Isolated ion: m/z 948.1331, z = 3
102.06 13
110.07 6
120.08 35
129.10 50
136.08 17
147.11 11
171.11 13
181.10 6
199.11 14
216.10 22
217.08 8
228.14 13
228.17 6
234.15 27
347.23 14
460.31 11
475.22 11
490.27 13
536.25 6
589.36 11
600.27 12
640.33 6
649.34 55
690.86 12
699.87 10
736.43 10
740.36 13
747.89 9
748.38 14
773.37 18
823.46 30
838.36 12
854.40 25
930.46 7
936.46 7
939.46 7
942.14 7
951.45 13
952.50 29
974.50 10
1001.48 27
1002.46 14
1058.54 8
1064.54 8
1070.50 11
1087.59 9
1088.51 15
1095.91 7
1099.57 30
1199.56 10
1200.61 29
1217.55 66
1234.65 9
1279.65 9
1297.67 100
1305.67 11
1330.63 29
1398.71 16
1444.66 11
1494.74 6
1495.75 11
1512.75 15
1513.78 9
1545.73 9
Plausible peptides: {"KVFDSYNFSEINTPTFESFELLSK": "99%"}
Mods: none
Chemical formula: C132H192N28O42
Monoisotopic mass: 2841.3749 Da
Precursor error: +0.9 ppm
Share of listed intensity explained: 87%
Bond coverage: 20 of 23
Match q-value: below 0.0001
Protein match: Histidine--tRNA ligase (hisS, P60921)
Protein positions: 28-51
Organism: Methanococcus maripaludis
Residues whose order the peaks leave open: K1-V2, F3-D4, S5-Y6
Assignments: [(1297.67, "y11"), (1217.55, "b10"), (649.34, "y11++"), (129.10, "y1-H2O"), (120.08, "imm. F"), (1099.57, "y9"), (823.46, "y7"), (1200.61, "y10"), (952.50, "y8"), (1330.63, "b11"), (1001.48, "b8"), (234.15, "y2"), (854.40, "b7"), (216.10, "internal NT"), (773.37, "b13++"), (136.08, "imm. Y"), (1398.71, "y12"), (1088.51, "b9"), (1512.75, "y13"), (199.11, "internal TP"), (748.38, "y13-NH3++"), (347.23, "y3"), (490.27, "b4"), (740.36, "b6"), (228.14, "internal IN"), (102.06, "imm. E"), (171.11, "internal TP-CO"), (690.86, "y12-H2O++"), (600.27, "b10-H2O++"), (1444.66, "b12"), (460.31, "y4"), (1070.50, "b9-H2O"), (1495.75, "y13-NH3"), (147.11, "y1"), (589.36, "y5"), (475.22, "internal PTFE"), (699.87, "y12++"), (736.43, "y6"), (1545.73, "b13"), (1279.65, "y11-H2O"), (747.89, "y13-H2O++"), (217.08, "internal SE"), (942.14, "precursor-H2O+++"), (228.17, "b2"), (536.25, "b9-NH3++"), (181.10, "internal TP-H2O"), (1494.74, "y13-H2O"), (640.33, "y11-H2O++")]

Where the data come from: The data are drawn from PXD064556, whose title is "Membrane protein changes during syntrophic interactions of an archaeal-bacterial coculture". The study covers Nitratidesulfovibrio vulgaris str. Hildenborough and Methanococcus maripaludis S2. Experimental condition: treatment: monoculture; material: whole cells; medium: CCMA medium, anaerobic, 37 °C; time: stationary phase. The protein sample was treated with trypsin for digestion. The mass spectrometer used was Orbitrap Exploris 480, with HCD as the fragmentation method.